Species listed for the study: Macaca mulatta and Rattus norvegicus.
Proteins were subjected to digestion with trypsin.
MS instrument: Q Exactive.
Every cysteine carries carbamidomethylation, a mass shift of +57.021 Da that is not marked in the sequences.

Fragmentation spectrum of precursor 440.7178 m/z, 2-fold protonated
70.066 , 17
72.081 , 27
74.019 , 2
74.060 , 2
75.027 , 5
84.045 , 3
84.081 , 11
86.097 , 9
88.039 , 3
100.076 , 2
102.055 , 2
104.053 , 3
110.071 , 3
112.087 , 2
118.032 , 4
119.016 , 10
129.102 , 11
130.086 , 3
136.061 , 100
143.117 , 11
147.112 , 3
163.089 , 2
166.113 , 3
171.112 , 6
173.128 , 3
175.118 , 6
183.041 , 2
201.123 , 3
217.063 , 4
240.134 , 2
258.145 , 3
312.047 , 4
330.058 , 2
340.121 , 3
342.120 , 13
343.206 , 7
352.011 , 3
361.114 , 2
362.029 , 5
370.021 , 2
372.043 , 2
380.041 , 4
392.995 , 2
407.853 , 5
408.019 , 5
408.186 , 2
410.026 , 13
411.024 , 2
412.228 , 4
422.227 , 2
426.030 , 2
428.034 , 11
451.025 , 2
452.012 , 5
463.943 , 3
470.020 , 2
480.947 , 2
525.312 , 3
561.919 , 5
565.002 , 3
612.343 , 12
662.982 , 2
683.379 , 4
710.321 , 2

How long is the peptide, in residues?
Peptide length = 8 residues.

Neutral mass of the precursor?
Neutral mass = 2 × (m/z − 1.00728) = 879.421 Da.

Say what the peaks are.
[(175.12, "y1 +R"), (343.21, "y3 +PA"), (710.32, "y6 +SLS(ph)"), (171.11, "b2 +VA"), (258.15, "b3 +S"), (412.23, "y4-H3PO4"), (525.31, "y5-H3PO4"), (612.34, "y6-H3PO4"), (683.38, "y7-H3PO4"), (240.13, "b3-H2O"), (143.12, "a2"), (70.07, "imm. P"), (72.08, "imm. V"), (86.10, "imm. L/I"), (112.09, "imm. R-NH3")]

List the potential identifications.
VASLS(ph)PAR
How sure: fairly high

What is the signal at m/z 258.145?
The peak at m/z 258.145 is assigned to b3, which represents the first 3 residues (VAS), charge 1+.

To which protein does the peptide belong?
Synaptopodin (Synpo, Q9Z327, Rattus norvegicus), residues 763 to 770.

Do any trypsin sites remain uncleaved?
No.

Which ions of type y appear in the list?
y1, y3 and y6.